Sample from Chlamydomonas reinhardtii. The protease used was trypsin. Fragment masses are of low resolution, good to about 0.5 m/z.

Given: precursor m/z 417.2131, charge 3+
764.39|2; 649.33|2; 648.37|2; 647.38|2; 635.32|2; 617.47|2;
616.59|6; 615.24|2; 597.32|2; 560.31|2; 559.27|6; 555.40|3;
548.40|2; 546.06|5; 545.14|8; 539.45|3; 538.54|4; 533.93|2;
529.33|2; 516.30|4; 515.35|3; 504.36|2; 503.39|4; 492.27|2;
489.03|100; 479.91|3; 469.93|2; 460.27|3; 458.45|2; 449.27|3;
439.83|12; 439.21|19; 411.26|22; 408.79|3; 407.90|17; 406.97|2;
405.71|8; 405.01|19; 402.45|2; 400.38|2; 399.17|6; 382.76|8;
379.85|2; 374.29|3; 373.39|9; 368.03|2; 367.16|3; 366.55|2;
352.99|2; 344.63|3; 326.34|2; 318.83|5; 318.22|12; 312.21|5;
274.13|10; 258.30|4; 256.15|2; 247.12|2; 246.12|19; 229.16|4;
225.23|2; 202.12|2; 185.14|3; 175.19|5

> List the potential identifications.
C[+57.0215]LVIEWHHR
Confidence: 0.99

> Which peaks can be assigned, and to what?
175.19 y1, 246.12 a2, 274.13 b2, 312.21 y2, 318.22 y4 2+, 373.39 b3, 374.29 b3 13C, 382.76 y5 2+, 411.26 parent-H2O 3+, 439.21 y6 2+, 449.27 y3, 489.03 y7 2+

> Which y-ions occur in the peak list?
y1, y2, y3, y4, y5, y6 and y7.

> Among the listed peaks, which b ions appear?
b2 and b3.

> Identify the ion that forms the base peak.
Ion y7 2+ is the peak at m/z 489.03: the last 7 residues (VIEWHHR), charge 2+.